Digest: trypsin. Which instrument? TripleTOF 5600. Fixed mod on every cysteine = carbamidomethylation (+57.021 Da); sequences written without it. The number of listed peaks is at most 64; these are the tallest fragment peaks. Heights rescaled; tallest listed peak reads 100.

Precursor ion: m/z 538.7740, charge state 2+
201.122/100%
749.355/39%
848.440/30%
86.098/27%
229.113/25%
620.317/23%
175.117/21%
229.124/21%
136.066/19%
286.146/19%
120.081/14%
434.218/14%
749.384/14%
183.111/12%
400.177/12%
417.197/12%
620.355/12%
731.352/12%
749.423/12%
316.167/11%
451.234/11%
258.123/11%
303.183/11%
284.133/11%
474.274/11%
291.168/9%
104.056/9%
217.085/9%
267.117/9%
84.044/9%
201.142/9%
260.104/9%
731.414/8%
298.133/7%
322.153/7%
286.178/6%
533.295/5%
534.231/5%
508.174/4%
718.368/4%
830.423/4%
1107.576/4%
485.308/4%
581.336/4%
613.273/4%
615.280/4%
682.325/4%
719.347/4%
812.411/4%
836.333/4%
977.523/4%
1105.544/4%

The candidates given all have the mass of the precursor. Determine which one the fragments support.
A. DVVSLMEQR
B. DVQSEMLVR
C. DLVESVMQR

Answer: C

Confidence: 0.99
Peaks accounted for:
  175.117 y_1
  303.183 y_2
  434.218 y_3
  533.295 y_4
  620.317 y_5
  749.355 y_6
  848.440 y_7
  286.146 y_2-NH3
  417.197 y_3-NH3
  731.352 y_6-H2O
  830.423 y_7-H2O
  201.122 a_2
  260.104 int. MQ
  84.044 immonium E-H2O
  86.098 immonium L/I